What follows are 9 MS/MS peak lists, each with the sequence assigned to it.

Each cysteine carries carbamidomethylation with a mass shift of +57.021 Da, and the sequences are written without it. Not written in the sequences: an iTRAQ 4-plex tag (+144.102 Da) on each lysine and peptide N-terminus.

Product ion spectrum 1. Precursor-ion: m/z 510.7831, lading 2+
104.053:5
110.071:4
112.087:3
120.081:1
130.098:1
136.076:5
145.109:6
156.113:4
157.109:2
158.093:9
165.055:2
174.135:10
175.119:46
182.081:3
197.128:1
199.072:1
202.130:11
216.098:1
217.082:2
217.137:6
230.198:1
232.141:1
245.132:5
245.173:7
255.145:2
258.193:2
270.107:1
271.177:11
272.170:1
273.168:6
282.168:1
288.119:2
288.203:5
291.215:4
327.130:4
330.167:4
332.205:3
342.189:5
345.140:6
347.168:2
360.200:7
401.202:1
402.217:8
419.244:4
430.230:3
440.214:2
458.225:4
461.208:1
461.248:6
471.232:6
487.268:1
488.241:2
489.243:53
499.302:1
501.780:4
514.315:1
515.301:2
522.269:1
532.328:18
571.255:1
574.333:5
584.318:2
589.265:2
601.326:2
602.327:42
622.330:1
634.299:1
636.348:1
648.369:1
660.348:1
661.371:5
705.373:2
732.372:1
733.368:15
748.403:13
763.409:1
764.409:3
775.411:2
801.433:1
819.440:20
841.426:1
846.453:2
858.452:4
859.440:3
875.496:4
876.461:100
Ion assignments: immonium M 104.053, immonium R-NH3 112.087, intact tag 145.109, y1-H2O 157.109, y1-NH3 158.093, a1 174.135, y1 175.119, internal SE-H2O 199.072, b1 202.130, internal SE 217.082, internal IM-CO 217.137, internal IM 245.132, a2 245.173, internal ASE-H2O 270.107, y2-NH3 271.177, b2 273.168, internal ASE 288.119, y2 288.203, internal SEI 330.167, a3 332.205, b3-H2O 342.189, b3 360.200, internal ASEI 401.202, y3-NH3 402.217, y3 419.244, internal SEIM 461.208, a4 461.248, b4-H2O 471.232, b4 489.243, prec-H2O 2+ 501.780, y4-H2O 514.315, y4-NH3 515.301, y4 532.328, a5 574.333, b5-H2O 584.318, b5 602.327, y5 661.371, a6 705.373, b6 733.368, y6 748.403, y7-H2O 801.433, y7 819.440, b7 846.453
Assignment: GASEIMLR [almost certain]
Chemical formula: C40[13C]3H77N12[15N]O13S
Explained intensity: 66%
Protein: Plasma membrane calcium-transporting ATPase 4 (Atp2b4, Q6Q477)
Observed mass: 1019.552 Da
Residues whose order the peaks leave open: none

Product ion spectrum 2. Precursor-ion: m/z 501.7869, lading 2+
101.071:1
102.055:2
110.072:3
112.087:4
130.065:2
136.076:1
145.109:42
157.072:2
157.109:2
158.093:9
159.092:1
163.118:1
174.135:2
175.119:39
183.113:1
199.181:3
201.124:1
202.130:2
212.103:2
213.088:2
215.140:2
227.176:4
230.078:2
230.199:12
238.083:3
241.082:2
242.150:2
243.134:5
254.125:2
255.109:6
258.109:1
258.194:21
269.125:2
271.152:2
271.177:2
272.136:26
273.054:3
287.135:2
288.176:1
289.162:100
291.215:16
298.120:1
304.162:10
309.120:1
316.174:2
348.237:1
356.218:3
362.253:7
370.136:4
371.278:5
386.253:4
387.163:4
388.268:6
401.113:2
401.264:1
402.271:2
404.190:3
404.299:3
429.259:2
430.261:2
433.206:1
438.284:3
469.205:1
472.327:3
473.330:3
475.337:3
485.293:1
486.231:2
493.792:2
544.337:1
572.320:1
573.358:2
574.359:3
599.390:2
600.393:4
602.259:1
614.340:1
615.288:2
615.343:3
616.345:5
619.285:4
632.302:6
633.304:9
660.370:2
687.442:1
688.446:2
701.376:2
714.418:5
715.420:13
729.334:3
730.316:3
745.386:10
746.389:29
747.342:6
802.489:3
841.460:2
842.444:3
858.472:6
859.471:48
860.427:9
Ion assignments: immonium E 102.055, immonium R-NH3 112.087, intact tag 145.109, y1-H2O 157.109, y1-NH3 158.093, y1 175.119, internal LE-CO 215.140, internal DN 230.078, a1 230.199, internal LE 243.134, b1 258.194, y2-H2O 271.152, y2-NH3 272.136, y2 289.162, b2 371.278, y3-NH3 387.163, y3 404.190, a3 472.327, y4-NH3 486.231, b4 599.390, y5 632.302, b5 714.418, y6 745.386
Assignment: LLEVDNR [highly likely]
Chemical formula: C40[13C]3H75N12[15N]O14
Explained intensity: 50%
Observed mass: 1001.559 Da
Residues whose order the peaks leave open: E3-V4

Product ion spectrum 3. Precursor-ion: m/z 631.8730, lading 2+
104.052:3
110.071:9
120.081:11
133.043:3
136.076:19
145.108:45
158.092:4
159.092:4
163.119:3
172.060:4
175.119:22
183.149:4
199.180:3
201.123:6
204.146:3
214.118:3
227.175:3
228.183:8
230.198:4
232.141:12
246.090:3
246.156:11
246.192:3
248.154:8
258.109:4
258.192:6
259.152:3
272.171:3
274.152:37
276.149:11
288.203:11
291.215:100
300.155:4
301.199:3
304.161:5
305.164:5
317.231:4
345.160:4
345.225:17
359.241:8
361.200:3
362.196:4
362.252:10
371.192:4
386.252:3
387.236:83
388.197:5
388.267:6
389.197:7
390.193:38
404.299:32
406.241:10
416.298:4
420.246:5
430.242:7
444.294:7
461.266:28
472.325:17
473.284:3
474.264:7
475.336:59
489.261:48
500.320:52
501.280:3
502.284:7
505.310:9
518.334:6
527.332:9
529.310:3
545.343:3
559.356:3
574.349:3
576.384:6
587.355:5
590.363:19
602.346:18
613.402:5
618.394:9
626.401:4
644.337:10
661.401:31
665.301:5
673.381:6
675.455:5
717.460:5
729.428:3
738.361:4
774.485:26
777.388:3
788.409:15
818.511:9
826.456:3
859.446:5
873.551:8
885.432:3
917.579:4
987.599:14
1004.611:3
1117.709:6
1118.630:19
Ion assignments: immonium M 104.052, intact tag 145.108, internal NV 214.118, a1 248.154, internal ADA 258.109, b1 276.149, y1 291.215, internal LAD 300.155, a2 362.196, internal LADA 371.192, b2 390.193, y2 404.299, a3 461.266, y3 475.336, b3 489.261, a4 574.349, y4 590.363, b4 602.346, y5 661.401, b5 673.381, y6 774.485, b6 788.409, b7 859.446, y7 873.551, y8 987.599
Assignment: MNVLADALK [almost certain]
Chemical formula: C50[13C]6H99N13[15N]2O15S
Explained intensity: 46%
Protein: Small ribosomal subunit protein uS8 (Rps15a, P62245)
Observed mass: 1261.731 Da
Residues whose order the peaks leave open: none

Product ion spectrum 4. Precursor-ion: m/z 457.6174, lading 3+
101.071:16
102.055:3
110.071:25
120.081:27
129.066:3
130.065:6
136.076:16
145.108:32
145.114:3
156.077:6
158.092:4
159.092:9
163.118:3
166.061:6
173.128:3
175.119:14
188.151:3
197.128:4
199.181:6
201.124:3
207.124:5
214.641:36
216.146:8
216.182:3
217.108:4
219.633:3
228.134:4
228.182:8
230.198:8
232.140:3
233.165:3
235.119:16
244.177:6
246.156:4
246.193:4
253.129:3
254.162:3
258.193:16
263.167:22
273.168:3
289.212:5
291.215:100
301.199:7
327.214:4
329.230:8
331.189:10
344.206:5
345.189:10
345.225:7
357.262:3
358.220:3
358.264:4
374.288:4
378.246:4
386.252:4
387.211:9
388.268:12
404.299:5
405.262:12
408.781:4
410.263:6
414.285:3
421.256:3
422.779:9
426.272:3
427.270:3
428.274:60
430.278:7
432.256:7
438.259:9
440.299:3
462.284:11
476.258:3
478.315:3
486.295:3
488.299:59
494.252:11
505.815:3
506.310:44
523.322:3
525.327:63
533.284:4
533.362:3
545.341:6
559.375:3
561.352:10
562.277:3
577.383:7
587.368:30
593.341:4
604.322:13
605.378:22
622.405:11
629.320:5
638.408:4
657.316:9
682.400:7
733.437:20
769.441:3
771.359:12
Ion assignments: immonium Q 101.071, immonium H 110.071, immonium F 120.081, intact tag 145.108, internal TV-CO 173.128, internal TV 201.124, internal PH-CO 207.124, y2 2+ 214.641, internal VQ 228.134, a1 230.198, internal PH 235.119, b1 258.193, y3 2+ 263.167, y1 291.215, b2 405.262, y2-H2O 410.263, y2 428.274, internal QIPH 476.258, a3 478.315, b3-H2O 488.299, b3 506.310, y3 525.327, a4 577.383, b4-H2O 587.368, b4 605.378, y4 638.408, b5 733.437
Assignment: LFTVQIPHK [almost certain]
Chemical formula: C60[13C]6H107N15[15N]2O14
Explained intensity: 61%
Protein: Guanine nucleotide-exchange factor SEC12 (Preb, Q9WUQ2)
Observed mass: 1369.830 Da
Residues whose order the peaks leave open: none

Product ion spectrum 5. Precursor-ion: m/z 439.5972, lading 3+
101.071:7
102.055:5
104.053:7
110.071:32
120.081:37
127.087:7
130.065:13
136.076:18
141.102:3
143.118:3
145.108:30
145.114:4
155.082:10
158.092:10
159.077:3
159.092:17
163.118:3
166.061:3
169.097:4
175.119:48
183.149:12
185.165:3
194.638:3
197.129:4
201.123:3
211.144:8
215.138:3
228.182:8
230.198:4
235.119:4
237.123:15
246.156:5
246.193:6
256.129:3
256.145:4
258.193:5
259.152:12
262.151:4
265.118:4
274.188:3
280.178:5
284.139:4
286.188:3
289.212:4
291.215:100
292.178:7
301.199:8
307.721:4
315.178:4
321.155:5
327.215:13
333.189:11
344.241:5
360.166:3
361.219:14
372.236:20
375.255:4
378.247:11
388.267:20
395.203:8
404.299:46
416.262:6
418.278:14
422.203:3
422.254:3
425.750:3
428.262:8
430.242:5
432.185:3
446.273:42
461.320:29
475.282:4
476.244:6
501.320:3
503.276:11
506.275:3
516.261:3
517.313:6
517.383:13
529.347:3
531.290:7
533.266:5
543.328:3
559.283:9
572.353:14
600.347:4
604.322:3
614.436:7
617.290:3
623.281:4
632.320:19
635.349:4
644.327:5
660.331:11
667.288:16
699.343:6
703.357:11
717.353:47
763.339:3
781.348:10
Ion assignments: immonium E 102.055, immonium M 104.053, intact tag 145.108, b1 259.152, y1-NH3 274.188, y1 291.215, y4 2+ 307.721, a2 344.241, b2 372.236, y2 404.299, a3 475.282, b3 503.276, y3 517.383, a4 604.322, y4 614.436, b4 632.320, b5 703.357
Assignment: NIMEAPLLK [almost certain]
Chemical formula: C54[13C]6H105N13[15N]2O15S
Explained intensity: 29%
Observed mass: 1315.770 Da
Residues whose order the peaks leave open: none

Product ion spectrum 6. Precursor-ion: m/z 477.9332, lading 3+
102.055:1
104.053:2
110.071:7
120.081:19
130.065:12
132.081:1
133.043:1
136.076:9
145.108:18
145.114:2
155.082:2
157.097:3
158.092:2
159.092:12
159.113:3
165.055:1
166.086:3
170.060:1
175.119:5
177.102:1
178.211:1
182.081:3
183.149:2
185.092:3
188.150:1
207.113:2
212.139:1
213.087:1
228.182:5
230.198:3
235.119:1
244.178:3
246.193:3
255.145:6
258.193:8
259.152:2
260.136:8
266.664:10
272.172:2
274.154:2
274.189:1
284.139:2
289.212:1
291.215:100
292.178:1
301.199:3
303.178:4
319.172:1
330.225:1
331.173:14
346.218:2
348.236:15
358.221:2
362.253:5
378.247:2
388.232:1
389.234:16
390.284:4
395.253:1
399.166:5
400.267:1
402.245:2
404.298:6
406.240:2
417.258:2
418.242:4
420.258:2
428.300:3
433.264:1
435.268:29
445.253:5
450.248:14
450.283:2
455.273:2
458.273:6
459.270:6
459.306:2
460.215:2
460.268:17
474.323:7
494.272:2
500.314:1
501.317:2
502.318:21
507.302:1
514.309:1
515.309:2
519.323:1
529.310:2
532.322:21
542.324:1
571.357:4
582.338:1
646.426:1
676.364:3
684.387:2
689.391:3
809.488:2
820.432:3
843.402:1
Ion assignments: immonium M 104.053, intact tag 145.108, internal PS-CO 157.097, immonium W 159.092, internal PS 185.092, internal DP 213.087, a1 230.198, b1 258.193, y4 2+ 266.664, y1-NH3 274.189, internal PW 284.139, y1 291.215, y2-H2O 330.225, y2 348.236, b2 389.234, internal PWD 399.166, y3-H2O 417.258, y3-NH3 418.242, y3 435.268, a3 474.323, b3 502.318, y4-H2O 514.309, y4 532.322
Assignment: IMLPWDPSGK [almost certain]
Chemical formula: C61[13C]6H106N14[15N]2O16S
Explained intensity: 52%
Protein: Small ribosomal subunit protein uS3 (Rps3, P62908)
Observed mass: 1430.778 Da
Residues whose order the peaks leave open: P4-D6

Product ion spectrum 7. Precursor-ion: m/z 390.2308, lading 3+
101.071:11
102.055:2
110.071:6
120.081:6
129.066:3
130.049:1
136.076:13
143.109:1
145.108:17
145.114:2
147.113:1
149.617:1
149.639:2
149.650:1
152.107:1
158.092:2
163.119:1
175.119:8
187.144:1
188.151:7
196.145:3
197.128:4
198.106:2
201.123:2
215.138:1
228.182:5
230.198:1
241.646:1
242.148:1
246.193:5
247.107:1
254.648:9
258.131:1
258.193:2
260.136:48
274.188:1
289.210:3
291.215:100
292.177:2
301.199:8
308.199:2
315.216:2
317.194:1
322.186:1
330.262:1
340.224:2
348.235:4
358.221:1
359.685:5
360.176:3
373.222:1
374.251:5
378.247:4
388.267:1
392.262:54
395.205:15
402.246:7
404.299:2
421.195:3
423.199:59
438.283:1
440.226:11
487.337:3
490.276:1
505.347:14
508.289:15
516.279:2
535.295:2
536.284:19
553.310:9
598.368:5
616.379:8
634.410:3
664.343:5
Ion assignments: immonium Q 101.071, immonium Y 136.076, intact tag 145.108, internal LT-CO 187.144, internal LT-H2O 197.128, internal LT 215.138, internal IQ 242.148, b1 260.136, y1-NH3 274.188, y1 291.215, y4-H2O 2+ 308.199, y2-H2O 374.251, y2 392.262, a2 395.205, b2 423.199, y3-H2O 487.337, y3 505.347, a3 508.289, b3 536.284, y4-NH3 616.379, b4 664.343
Assignment: DYIQLTK [almost certain]
Chemical formula: C48[13C]6H89N11[15N]2O15
Explained intensity: 71%
Protein: PGAP2-interacting protein (Cwh43, Q91YL7)
Observed mass: 1167.671 Da
Residues whose order the peaks leave open: none

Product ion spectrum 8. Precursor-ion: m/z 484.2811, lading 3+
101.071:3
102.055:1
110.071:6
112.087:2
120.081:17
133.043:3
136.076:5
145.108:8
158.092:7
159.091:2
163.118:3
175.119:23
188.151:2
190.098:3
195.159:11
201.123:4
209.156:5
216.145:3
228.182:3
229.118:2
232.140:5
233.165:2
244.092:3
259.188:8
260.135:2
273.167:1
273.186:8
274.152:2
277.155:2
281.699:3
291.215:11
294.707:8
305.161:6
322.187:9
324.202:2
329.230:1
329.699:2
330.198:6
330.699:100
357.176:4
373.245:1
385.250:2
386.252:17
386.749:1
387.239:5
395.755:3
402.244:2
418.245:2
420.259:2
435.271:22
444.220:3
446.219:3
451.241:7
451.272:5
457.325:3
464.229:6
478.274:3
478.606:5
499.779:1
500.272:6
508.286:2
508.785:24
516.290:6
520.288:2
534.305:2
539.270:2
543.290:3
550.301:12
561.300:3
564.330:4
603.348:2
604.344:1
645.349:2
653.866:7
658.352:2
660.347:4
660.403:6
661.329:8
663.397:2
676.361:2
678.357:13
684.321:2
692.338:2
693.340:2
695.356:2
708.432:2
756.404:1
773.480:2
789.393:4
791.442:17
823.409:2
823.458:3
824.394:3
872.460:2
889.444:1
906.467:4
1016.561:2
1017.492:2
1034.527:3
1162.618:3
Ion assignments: immonium Q 101.071, immonium R-NH3 112.087, immonium F 120.081, intact tag 145.108, y1-NH3 158.092, y1 175.119, internal DL-CO 201.123, b1 2+ 209.156, internal DL 229.118, internal QD 244.092, b2 2+ 273.186, y2-NH3 305.161, y2 322.187, b3 2+ 330.699, internal QDL 357.176, b4 2+ 387.239, y3-NH3 418.245, y3 435.271, b5 2+ 451.272, prec-H2O 3+ 478.274, prec-NH3 3+ 478.606, b6-H2O 2+ 499.779, b6-NH3 2+ 500.272, b6 2+ 508.785, y4 550.301, y5-H2O 660.347, y5-NH3 661.329, y5 678.357, b4 773.480, y6 791.442, y7-NH3 889.444, y7 906.467, b6 1016.561, y8-NH3 1017.492, y8 1034.527
Assignment: KQDLQDLFR [almost certain]
Chemical formula: C59[13C]6H107N17[15N]2O18
Explained intensity: 61%
Protein: Carnitine O-palmitoyltransferase 1, muscle isoform (Cpt1b, Q924X2)
Observed mass: 1449.821 Da
Residues whose order the peaks leave open: none

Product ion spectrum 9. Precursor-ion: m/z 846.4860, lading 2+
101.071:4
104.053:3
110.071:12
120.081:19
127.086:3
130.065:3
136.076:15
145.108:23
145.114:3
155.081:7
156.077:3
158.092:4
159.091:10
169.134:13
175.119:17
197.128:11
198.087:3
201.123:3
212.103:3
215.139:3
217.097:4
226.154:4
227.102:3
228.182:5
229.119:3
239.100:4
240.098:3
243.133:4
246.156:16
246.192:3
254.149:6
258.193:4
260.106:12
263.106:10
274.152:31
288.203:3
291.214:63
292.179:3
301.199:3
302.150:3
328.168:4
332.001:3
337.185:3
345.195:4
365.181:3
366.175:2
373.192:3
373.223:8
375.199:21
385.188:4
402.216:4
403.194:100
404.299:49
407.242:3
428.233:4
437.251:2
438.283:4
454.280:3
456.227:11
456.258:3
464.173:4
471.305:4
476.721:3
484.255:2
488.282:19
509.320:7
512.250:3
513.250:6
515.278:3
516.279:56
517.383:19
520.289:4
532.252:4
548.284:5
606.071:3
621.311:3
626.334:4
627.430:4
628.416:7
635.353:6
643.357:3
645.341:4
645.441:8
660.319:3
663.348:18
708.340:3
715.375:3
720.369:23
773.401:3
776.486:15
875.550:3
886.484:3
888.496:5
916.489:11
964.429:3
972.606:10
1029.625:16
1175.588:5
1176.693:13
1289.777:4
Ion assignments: immonium Q 101.071, immonium M 104.053, immonium F 120.081, internal GP-CO 127.086, intact tag 145.108, internal GP 155.081, internal PV-CO 169.134, internal PV 197.128, internal EI-CO 215.139, internal EI 243.133, a1 246.156, internal GPV 254.149, internal MQ 260.106, b1 274.152, y1 291.214, internal FGP 302.150, internal PVM 328.168, internal MQI 373.192, a2 375.199, b2-H2O 385.188, b2 403.194, y2 404.299, y6 2+ 438.283, internal PVMQ 456.227, a3 488.282, b3 516.279, y3 517.383, y4-H2O 627.430, y4-NH3 628.416, a4 635.353, b4-H2O 645.341, y4 645.441, b4 663.348, b5 720.369, y5 776.486, y6 875.550, a7 888.496, b7 916.489, y7 972.606, y8 1029.625, b9 1175.588, y9 1176.693, y10 1289.777
Assignment: EEIFGPVMQILK [almost certain]
Chemical formula: C73[13C]6H130N16[15N]2O20S
Explained intensity: 73%
Protein: Aldehyde dehydrogenase, mitochondrial (Aldh2, P47738)
Observed mass: 1690.957 Da
Residues whose order the peaks leave open: none

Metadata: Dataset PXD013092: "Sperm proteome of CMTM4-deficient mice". Sample from Mus musculus. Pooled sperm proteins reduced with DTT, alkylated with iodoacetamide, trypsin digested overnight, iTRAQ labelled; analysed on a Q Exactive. Experimental condition: material: sperm; itraq mix: Cmtm4 knockout and wild type. The protein sample was treated with trypsin for digestion. MS instrument: Q Exactive.